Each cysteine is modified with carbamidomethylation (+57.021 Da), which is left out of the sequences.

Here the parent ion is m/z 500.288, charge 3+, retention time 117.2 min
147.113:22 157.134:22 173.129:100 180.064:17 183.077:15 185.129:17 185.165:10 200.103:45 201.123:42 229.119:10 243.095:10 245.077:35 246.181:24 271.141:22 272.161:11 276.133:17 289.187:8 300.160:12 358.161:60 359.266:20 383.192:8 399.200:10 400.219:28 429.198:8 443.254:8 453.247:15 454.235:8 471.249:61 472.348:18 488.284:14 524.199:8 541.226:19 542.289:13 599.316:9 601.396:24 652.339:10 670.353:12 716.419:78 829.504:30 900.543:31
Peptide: TVAQAQALDELLVK
Confidence: 98%
Also possible: nothing close
Modifications: none; Calculated mass: 1497.8403 Da; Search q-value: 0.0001; Source protein: Adenylate kinase (adk, P61115); Organism: Bdellovibrio bacteriovorus; Measured neutral mass: 1497.842 Da; Stretches of unproven order: T1-V2, A5-Q6
Labelled peaks: 173.129 (a2), 716.419 (y6), 471.249 (internal LDEL), 358.161 (internal LDE), 200.103 (internal AQ), 201.123 (b2), 245.077 (internal DE), 900.543 (y8), 829.504 (y7), 400.219 (b4), 246.181 (y2), 601.396 (y5), 271.141 (internal AQA), 157.134 (internal AL-CO), 147.113 (y1), 359.266 (y3), 472.348 (y4), 185.129 (internal AL), 453.247 (b5-H2O), 670.353 (b7), 272.161 (b3), 652.339 (b7-H2O), 229.119 (internal LD), 399.200 (internal AQAQ), 599.316 (b6), 454.235 (b5-NH3), 429.198 (internal ALDE), 383.192 (b4-NH3)

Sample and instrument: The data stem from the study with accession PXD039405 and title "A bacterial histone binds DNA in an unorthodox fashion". Conditions of this sample: organism: Bdellovibrio bacteriovorus; material: cells; extract: whole cell extract; method: Q Exactive, HCD, 120 min gradient. The proteins had been digested by trypsin. Fragmentation technique: HCD.